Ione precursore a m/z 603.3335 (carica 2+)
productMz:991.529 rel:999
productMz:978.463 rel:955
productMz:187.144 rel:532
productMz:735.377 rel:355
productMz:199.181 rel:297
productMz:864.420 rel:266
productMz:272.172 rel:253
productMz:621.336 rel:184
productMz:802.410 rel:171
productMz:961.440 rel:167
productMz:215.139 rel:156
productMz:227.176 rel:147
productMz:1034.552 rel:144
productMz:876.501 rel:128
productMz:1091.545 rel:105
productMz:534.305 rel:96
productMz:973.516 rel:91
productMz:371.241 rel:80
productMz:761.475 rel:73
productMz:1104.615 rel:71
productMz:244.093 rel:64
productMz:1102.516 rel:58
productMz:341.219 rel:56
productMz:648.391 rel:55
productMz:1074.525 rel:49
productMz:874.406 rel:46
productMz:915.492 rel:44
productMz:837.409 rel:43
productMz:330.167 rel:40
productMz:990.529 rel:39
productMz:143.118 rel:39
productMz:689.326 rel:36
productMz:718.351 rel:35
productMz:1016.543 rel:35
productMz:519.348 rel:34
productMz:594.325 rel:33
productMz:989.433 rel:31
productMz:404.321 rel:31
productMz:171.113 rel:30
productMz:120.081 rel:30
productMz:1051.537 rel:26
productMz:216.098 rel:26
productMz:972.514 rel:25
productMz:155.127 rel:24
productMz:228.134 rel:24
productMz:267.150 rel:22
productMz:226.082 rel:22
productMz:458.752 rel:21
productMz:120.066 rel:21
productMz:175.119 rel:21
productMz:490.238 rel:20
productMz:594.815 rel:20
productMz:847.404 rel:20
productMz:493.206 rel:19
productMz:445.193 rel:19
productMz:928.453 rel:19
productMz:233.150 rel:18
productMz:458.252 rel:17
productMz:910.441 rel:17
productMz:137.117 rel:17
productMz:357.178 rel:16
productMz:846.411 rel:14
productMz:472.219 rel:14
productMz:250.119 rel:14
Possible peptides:
- TIDDLEDK[Label:13C(6)15N(2)]LK[Label:13C(6)15N(2)] 99%
Mods: a heavy SILAC label on K8 and a heavy SILAC label on K10
Theoretical neutral mass: 1204.6522 Da
Precursor error: +0.2 ppm
Explained intensity: 36%
Bond coverage: 8 of 9
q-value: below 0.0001
Protein: Isoform 2 of Tropomyosin alpha-3 chain (TPM3, P06753-2)
Observed mass: 1204.652 Da
Assigned peaks:
mz,ion
991.53,y8
187.14,a2
215.14,b2
876.50,y7
973.52,y8-H2O
761.48,y6
1104.62,y9
648.39,y5
330.17,b3
519.35,y4
594.33,precursor-H2O++
404.32,y3
1051.54,b9
155.13,y1
594.82,precursor-NH3++
445.19,b4
137.12,y1-H2O

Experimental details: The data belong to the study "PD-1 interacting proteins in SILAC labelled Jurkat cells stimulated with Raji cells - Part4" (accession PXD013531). Derived from Homo sapiens. The sample: strain: Jurkat T cells with heavy-labelled Raji B cells; material: PD-1-OST affinity-purified complexes from cell lysate; extract: Strep-Tactin affinity purification. Cleaved with trypsin. Instrument used: Orbitrap Fusion Lumos. Where isotope peaks gave a fragment's charge, it was converted to its singly charged m/z.